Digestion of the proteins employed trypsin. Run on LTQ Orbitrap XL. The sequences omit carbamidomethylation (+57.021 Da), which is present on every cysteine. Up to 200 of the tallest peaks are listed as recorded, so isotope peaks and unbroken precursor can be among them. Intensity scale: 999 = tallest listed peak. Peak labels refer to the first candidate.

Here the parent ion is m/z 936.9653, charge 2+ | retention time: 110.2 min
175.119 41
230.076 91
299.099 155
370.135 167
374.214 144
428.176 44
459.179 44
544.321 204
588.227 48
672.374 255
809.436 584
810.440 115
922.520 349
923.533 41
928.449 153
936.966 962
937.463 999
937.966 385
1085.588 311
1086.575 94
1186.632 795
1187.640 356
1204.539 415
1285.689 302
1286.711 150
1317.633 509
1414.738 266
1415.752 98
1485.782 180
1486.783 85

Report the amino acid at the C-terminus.
It is arginine (R).

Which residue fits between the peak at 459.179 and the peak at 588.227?
Gap: 129.048 | Match: glutamate (E) | Residue mass: 129.043

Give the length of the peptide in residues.
Peptide length = 17 residues.

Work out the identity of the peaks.
y(1) at 175.119, b(2) at 230.076, b(3)-H2O at 299.099, b(4)-H2O at 370.135, y(3) at 374.214, b(5) at 459.179, y(5) at 544.321, b(6) at 588.227, y(6) at 672.374, y(7) at 809.436, y(7) isotope at 810.440, y(8) at 922.520, precursor-NH3++ at 928.449, precursor++ at 936.966, precursor++ isotope at 937.463, precursor++ 2nd isotope at 937.966, y(9) at 1085.588, y(10) at 1186.632, y(10) isotope at 1187.640, y(11) at 1285.689, y(12) at 1414.738, y(12) isotope at 1415.752, y(13) at 1485.782, y(13) isotope at 1486.783

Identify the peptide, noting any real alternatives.
DNSAAEVTYLHQGIAQR, 99%

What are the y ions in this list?
y1, y3, y5, y6, y7, y8, y9, y10, y11, y12 and y13.